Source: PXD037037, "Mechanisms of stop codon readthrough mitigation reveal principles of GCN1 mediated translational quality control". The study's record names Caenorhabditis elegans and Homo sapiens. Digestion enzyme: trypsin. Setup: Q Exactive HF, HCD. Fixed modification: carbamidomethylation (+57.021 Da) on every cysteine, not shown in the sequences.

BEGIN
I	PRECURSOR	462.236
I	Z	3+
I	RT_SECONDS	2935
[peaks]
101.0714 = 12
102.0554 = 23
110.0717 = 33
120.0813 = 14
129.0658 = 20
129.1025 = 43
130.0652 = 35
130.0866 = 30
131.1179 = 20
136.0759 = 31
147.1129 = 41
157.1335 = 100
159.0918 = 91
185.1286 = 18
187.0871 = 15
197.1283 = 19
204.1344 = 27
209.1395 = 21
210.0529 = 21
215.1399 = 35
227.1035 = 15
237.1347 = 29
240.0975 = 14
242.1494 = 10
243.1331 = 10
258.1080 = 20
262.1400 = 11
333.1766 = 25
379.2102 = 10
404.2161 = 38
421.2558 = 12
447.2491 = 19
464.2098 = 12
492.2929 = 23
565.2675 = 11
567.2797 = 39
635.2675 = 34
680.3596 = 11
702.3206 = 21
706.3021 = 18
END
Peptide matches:
- AIEQIQHTMEGK [high, 99%]
Elemental formula: C58H97N17O20S; Monoisotopic mass: 1383.6816 Da; Intensity explained: 38%; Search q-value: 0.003; Stretches of unproven order: A1-I2, E3-Q6, T8-M9
Fragment annotation: y1 = 147.1129 | y2 = 204.1344 | y3 = 333.1766 | y5 = 565.2675 | y6 = 702.3206 | b2 = 185.1286 | y1-H2O = 129.1025 | y1-NH3 = 130.0866 | a2 = 157.1335 | internal IQH = 379.2102 | imm(Q) = 101.0714 | imm(E) = 102.0554 | imm(H) = 110.0717